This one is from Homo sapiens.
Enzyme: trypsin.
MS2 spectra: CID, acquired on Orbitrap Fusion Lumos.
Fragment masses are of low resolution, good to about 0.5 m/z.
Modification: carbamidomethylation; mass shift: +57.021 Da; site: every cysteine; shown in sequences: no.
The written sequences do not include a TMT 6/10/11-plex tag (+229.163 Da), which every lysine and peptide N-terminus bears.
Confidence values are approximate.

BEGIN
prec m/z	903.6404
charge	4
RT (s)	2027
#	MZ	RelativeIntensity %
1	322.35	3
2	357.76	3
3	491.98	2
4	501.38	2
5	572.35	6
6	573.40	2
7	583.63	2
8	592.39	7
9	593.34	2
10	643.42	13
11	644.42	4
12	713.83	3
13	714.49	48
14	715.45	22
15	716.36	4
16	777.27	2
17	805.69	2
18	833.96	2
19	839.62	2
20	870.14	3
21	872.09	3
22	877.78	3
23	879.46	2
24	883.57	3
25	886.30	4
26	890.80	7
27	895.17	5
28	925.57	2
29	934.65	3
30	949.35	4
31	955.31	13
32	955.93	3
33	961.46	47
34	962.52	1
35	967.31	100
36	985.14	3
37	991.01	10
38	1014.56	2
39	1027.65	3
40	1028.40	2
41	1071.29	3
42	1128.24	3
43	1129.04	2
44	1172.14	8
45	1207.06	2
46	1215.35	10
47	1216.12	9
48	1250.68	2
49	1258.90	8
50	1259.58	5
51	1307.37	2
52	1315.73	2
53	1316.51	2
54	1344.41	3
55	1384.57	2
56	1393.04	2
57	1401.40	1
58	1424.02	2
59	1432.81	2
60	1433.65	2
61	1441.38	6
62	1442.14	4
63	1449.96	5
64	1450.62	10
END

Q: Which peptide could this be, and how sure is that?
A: SLAAAAPNGNSSSNSWEEGSSGSSSDEEHGGGGM[Oxidation]R, 99%

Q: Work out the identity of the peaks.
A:
mz,ion
501.38,b3
572.35,b4
573.40,b4 isotope
643.42,b5
644.42,b5 isotope
714.49,b6
715.45,b6 isotope
870.14,y18++
925.57,b8
1027.65,y20++
1128.24,y22++
1215.35,y24++
1258.90,y25++